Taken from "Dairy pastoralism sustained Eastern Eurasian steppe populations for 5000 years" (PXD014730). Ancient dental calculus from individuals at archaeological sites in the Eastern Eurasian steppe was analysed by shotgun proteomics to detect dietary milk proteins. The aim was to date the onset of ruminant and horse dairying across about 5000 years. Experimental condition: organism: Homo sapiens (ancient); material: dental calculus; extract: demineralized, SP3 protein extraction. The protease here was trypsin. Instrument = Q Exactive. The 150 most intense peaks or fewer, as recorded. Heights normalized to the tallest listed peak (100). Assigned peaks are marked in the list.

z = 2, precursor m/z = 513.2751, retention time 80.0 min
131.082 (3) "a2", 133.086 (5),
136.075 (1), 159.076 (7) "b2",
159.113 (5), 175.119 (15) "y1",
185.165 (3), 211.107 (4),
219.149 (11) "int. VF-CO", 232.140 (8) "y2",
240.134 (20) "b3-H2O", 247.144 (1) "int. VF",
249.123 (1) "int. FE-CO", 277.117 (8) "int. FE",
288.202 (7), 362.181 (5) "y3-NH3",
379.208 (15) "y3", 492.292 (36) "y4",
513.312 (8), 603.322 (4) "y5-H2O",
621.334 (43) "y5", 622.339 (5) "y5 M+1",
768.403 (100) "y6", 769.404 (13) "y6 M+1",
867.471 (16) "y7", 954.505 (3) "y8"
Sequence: ASVFELFGR
Certainty: very high, 99%
Runners-up: none
PTMs: none
Chemical formula: C48H72N12O13
Matched intensity: 90%
Observed mass: 1024.536 Da